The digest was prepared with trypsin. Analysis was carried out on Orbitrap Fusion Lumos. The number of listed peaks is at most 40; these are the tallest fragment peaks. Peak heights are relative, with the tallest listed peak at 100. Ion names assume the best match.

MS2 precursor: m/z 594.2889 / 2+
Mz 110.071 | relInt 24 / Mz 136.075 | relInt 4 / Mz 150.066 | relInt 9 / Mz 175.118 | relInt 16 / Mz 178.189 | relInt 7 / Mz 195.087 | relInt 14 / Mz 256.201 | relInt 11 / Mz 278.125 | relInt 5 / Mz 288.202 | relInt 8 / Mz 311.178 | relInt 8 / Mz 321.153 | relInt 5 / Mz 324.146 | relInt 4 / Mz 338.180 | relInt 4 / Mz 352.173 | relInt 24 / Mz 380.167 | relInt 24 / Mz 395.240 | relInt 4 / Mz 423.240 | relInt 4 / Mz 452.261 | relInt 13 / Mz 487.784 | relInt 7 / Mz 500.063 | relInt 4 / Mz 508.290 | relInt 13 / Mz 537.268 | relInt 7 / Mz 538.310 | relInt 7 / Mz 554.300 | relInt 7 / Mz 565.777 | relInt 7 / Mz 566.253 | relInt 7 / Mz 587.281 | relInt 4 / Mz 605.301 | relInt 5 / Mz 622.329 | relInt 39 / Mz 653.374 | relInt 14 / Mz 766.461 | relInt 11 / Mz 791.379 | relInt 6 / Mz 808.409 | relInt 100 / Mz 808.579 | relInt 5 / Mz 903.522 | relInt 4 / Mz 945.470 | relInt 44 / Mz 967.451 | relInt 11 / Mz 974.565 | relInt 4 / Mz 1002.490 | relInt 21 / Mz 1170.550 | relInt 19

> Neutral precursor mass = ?
1186.563 Da [(m/z − 1.00728) × 2].

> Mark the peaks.
- y1 +R, 175.118
- y2 +Y, 338.180
- y4 +GL, 508.290
- y5 +N, 622.329
- y6 +W, 808.409
- y7 +H, 945.470
- y8 +G, 1002.490
- y9^2 +A, 537.268
- y10^2 +G, 565.777
- b5, 380.167
- y2-NH3, 321.153
- y5-NH3, 605.301
- y6-NH3, 791.379
- a5, 352.173
- int GH, 195.087
- int HW, 324.146
- imm. H, 110.071
- imm. Y, 136.075

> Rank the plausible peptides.
GGAGHWNGLYR
Confidence: very strong

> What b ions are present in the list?
b5.

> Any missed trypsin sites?
Zero missed sites.